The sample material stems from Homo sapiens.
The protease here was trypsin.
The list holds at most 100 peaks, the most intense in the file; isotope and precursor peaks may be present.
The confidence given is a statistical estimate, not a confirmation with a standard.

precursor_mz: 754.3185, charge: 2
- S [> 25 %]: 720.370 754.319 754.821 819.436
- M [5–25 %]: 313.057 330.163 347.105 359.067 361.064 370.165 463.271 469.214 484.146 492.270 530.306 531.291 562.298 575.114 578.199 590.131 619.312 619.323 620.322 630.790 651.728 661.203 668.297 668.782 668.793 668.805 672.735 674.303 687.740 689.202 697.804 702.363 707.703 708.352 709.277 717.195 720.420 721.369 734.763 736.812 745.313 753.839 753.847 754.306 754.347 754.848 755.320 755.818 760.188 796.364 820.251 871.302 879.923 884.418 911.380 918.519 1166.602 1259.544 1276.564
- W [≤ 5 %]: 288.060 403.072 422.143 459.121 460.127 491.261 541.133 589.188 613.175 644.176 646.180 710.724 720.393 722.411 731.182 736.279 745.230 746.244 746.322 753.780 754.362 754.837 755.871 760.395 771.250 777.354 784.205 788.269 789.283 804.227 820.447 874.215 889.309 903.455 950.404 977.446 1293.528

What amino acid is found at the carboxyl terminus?
Lysine, symbol K.

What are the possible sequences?
C[Carbamidomethyl]ADY[Phospho]VVTGAWSAK (prob. 99%)

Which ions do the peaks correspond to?
347.105: b3; 491.261: y4; 562.298: y5; 590.131: b4; 619.323: y6; 620.322: y6 iso1; 661.203: a5; 674.303: y12++; 689.202: b5; 702.363: y7-H2O; 720.370: y7; 721.369: y7 iso1; 745.313: precursor-H2O++; 754.319: precursor++; 754.821: precursor++ iso1; 755.320: precursor++ iso2; 755.818: precursor++ iso3; 788.269: b6; 819.436: y8; 820.447: y8 iso1; 871.302: b7-H2O; 889.309: b7; 1259.544: y11-NH3; 1276.564: y11

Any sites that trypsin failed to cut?
None.

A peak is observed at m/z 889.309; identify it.
m/z: 889.309 | Ion: b7 | Description: the first 7 residues (CADYVVT), charge 1+

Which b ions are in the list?
b3, b4, b5, b6 and b7.

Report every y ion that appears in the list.
y4, y5, y6, y7, y8, y11 and y12.